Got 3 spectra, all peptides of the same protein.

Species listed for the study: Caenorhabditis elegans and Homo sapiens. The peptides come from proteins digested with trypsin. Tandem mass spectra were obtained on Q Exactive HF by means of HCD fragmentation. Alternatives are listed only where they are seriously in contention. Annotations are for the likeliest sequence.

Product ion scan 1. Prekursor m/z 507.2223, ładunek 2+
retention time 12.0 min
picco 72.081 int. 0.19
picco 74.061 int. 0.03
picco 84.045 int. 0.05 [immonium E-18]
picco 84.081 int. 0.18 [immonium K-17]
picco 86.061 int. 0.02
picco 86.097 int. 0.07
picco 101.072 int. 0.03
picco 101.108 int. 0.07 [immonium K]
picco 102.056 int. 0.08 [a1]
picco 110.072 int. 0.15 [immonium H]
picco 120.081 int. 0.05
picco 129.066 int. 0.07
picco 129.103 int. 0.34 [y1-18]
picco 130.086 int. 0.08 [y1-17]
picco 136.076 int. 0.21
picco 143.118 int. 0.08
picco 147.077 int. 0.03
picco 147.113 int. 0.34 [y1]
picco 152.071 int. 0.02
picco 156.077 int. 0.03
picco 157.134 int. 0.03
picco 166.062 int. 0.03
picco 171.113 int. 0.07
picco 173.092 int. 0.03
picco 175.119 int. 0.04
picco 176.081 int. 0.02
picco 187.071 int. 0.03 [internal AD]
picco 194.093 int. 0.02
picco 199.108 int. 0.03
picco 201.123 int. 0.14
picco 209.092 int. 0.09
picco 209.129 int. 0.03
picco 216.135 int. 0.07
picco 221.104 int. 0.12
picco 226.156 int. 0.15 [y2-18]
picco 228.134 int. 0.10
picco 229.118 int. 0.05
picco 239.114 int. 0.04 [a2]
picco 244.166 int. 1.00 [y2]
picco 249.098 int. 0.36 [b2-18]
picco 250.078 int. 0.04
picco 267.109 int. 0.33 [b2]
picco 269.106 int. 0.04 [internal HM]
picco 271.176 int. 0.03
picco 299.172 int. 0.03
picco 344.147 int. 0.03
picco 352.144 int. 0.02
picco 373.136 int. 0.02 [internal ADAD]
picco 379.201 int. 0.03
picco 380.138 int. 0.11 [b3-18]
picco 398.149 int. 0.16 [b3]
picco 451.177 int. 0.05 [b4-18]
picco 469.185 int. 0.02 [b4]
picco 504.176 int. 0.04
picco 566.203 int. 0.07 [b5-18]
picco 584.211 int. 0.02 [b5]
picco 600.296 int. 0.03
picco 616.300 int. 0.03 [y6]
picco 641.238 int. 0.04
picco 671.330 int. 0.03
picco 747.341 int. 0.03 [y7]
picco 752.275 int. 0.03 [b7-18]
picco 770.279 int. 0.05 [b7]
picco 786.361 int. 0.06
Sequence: EHMADADPK (confidence 0.99)
Looks chimeric with: VEDAGAGHMK, charge 2, m/z 507.74; its peaks: b2 229.12, b3 344.15, y6 600.30, y7 671.33, y8 786.36

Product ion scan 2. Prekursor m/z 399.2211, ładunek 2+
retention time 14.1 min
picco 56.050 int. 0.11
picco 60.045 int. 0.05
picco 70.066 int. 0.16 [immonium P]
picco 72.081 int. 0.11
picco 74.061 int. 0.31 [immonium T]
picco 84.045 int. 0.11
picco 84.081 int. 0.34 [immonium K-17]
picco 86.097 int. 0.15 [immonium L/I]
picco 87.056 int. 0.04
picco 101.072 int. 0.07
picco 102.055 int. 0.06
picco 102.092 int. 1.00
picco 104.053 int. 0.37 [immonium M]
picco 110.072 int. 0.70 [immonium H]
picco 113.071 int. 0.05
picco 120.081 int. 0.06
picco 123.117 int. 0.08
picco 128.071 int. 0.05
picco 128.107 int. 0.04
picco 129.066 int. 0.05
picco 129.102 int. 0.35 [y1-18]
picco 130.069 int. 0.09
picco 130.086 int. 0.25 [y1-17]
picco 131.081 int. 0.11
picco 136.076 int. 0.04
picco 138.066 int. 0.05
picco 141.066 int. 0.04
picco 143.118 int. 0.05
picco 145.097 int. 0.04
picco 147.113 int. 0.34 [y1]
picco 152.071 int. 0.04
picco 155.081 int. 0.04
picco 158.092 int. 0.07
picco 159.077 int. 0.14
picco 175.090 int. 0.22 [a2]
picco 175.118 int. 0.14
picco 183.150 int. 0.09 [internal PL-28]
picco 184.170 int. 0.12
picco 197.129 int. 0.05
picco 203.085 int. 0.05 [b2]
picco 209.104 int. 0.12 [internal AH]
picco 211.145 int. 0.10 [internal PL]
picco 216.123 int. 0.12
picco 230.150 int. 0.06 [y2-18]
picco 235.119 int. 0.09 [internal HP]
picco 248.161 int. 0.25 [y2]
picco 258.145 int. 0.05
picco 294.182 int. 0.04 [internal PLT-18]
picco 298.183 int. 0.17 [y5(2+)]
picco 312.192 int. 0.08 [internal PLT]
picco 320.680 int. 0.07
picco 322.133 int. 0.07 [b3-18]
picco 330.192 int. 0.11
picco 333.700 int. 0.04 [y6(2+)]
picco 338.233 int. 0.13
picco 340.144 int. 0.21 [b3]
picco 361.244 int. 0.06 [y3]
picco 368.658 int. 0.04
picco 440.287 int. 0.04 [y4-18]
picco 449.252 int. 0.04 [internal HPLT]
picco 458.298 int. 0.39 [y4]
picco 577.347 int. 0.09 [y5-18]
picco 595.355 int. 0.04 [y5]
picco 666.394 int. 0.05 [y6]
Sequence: MAHPLTK (confidence 0.99)

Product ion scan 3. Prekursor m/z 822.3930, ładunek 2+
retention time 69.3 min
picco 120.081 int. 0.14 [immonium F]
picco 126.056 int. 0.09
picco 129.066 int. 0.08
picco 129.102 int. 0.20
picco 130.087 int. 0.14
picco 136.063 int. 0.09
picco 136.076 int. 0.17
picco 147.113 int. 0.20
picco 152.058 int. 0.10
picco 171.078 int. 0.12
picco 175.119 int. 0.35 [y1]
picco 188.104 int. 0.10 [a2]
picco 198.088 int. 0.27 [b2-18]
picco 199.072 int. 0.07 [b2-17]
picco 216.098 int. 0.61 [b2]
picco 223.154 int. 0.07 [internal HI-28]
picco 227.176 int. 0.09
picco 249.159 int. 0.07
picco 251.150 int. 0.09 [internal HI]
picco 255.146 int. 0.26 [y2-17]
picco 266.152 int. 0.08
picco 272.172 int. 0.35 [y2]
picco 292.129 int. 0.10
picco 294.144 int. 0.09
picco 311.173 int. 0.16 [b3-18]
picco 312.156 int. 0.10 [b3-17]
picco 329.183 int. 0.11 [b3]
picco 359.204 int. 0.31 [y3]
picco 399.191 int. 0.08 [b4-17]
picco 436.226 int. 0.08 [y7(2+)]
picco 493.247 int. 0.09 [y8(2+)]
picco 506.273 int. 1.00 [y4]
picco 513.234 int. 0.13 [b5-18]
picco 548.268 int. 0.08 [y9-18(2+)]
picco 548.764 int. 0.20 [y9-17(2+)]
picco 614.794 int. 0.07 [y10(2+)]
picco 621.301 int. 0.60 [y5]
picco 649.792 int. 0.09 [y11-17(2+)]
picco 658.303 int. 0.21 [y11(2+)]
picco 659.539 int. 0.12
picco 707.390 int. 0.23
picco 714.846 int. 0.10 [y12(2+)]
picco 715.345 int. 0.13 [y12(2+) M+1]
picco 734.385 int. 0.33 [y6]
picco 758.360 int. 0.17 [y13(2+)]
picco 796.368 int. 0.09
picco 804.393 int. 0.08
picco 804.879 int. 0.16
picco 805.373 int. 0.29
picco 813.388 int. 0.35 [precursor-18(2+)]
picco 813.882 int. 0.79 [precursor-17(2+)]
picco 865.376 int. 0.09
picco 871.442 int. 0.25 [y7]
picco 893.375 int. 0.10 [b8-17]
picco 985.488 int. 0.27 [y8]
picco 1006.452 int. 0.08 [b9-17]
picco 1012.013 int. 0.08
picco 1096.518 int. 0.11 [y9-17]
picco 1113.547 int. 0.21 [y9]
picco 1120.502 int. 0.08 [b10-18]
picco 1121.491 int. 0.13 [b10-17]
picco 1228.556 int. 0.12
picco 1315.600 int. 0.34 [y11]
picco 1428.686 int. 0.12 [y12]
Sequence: QSISDQNHIDFSPR (confidence 0.99)

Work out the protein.
Golgi apparatus protein 1 homolog (F14E5.2, Q19459, Caenorhabditis elegans).

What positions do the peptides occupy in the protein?
MAHPLTK (298-304), EHMADADPK (768-776), QSISDQNHIDFSPR (936-949).

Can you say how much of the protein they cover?
30 of 1149 residues, which is 3%.